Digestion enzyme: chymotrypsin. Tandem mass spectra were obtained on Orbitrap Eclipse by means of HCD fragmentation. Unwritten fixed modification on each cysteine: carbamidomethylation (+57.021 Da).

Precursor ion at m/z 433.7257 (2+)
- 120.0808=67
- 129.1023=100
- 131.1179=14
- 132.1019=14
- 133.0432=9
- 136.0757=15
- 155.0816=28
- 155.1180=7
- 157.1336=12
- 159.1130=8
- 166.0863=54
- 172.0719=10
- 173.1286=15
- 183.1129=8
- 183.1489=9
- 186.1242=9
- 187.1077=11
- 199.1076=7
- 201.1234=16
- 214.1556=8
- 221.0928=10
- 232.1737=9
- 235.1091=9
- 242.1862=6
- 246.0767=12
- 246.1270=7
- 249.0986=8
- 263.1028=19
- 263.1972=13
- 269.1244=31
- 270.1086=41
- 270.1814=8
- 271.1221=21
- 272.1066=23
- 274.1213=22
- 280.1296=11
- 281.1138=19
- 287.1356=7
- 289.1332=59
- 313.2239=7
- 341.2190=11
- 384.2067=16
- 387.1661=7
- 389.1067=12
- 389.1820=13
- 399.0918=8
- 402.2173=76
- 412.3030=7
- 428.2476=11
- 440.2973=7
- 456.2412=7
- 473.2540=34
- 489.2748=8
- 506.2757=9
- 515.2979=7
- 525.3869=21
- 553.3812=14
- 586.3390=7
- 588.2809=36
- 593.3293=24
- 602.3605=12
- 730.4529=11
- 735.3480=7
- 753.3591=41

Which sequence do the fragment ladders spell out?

Neutral precursor mass: 865.437 Da, from m/z 433.7257 at charge 2+.

y ions read from the C-terminal end; the starting point is water plus a proton (19.018):
y1 166.0863: +147.0685 = F
y2 281.1138: +115.0275 = D
y(n) 593.3293: +312.2155 = maybe R + R
y(n) 753.3591: +160.0298 = C(+57.02)
From the last y ion to the intact peptide (MH+): 113.09 = L/I

Take a proton (1.007) as the start and read the b series from the N-terminus:
b2 274.1213: +273.1140 = a gap that may be C(+57.02) + L/I, or S + W (this step gives no order)
b3 402.2173: +128.0960 = K
b4 515.2979: +113.0806 = L/I
b5 586.3390: +71.0411 = A
From the end of the b ladder to the whole peptide (MH+, less water): 262.09 = a gap that may be D + F, or M + M (this step gives no order)

Match: ICKIADF, calculated mass 865.437 Da. Note that the steps do not separate L from I.

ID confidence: 99%
Annotated peaks: 166.0863 -> y1, 281.1138 -> y2, 593.3293 -> y5, 753.3591 -> y6, 274.1213 -> b2, 402.2173 -> b3, 515.2979 -> b4, 586.3390 -> b5, 263.1028 -> y2-H2O, 735.3480 -> y6-H2O, 384.2067 -> b3-H2O, 246.1270 -> a2, 313.2239 -> int KIA, 428.2476 -> int KIAD, 473.2540 -> int CKIA, 120.0808 -> imm(F), 133.0432 -> imm(C(cam))